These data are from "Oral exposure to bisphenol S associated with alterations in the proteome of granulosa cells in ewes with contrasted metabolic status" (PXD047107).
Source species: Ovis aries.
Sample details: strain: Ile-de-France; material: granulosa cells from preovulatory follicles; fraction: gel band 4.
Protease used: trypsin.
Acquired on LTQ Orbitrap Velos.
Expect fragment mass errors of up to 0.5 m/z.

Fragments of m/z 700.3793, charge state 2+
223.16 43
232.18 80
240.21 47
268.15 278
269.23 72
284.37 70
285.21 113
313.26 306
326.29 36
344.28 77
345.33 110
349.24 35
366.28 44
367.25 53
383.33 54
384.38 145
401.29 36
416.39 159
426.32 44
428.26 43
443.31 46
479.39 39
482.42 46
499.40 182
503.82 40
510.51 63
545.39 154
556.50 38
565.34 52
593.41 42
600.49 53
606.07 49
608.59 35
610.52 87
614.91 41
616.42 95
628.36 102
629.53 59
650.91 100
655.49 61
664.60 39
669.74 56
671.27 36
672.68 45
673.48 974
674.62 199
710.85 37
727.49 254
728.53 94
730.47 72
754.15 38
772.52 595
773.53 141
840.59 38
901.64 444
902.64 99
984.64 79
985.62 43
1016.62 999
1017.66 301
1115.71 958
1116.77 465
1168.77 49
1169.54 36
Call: VK(cam)VDEVGAEALGR
Assignment confidence: fair
Alternatives: (cam)-VKVDEVGAEALGR [speculative]
Positional isomers that this scan does not fully resolve.
Neutral mass: 1398.744 Da
Peak annotations (top candidate): 232.18 [y2] | 268.15 [b2-NH3] | 285.21 [b2] | 345.33 [y3] | 366.28 [b3-H2O] | 367.25 [b3-NH3] | 384.38 [b3] | 416.39 [y4] | 482.42 [b4-NH3] | 499.40 [b4] | 545.39 [y5] | 600.49 [a5] | 610.52 [b5-H2O] | 616.42 [y6] | 628.36 [b5] | 650.91 [y12^2] | 655.49 [y7-H2O] | 673.48 [y7] | 674.62 [y7+i] | 727.49 [b6] | 728.53 [b6+i] | 772.52 [y8] | 773.53 [y8+i] | 901.64 [y9] | 902.64 [y9+i] | 984.64 [b9] | 985.62 [b9+i] | 1016.62 [y10] | 1017.66 [y10+i] | 1115.71 [y11] | 1116.77 [y11+i] | 1168.77 [b11]